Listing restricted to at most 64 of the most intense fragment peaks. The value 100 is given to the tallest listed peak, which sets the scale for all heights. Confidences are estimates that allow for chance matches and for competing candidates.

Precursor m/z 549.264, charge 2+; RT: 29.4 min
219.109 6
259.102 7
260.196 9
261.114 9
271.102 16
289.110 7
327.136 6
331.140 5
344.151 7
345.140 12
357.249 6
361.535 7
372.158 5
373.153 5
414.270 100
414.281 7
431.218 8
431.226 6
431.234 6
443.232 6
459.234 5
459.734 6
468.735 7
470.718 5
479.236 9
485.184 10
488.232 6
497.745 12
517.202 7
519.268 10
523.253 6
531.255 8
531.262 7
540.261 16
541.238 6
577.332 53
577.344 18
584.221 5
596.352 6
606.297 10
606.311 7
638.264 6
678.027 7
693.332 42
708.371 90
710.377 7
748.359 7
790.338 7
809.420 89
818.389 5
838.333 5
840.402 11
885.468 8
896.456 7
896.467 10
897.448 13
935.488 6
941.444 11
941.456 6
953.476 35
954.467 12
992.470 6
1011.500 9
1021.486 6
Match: SGGSTMYPGLK
Confidence in the match: very strong
Modified residues: none | Molecular formula: C47H76N12O16S | Calculated monoisotopic mass: 1096.5223 Da | Intensity explained: 50% | Bond coverage: 7 of 10 | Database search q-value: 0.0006 | Source protein: Actin, cytoplasmic 2 (NEF87_003313, A0ABY6HUK8) | Termini: one end was not made by the enzyme
Marked peaks: y2 = 260.196, y4 = 414.270, y5 = 577.332, y6 = 708.371, y7 = 809.420, y8 = 896.456, y9 = 953.476, b4 = 289.110, b9 = 838.333, b4-H2O = 271.102, prec-H2O^2+ = 540.261, int(YPGL) = 431.226

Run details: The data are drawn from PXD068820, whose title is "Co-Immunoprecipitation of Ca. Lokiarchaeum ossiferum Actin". The sample was obtained from Candidatus Lokiarchaeum ossiferum. Proteolysis was carried out with trypsin. Instrument: timsTOF HT.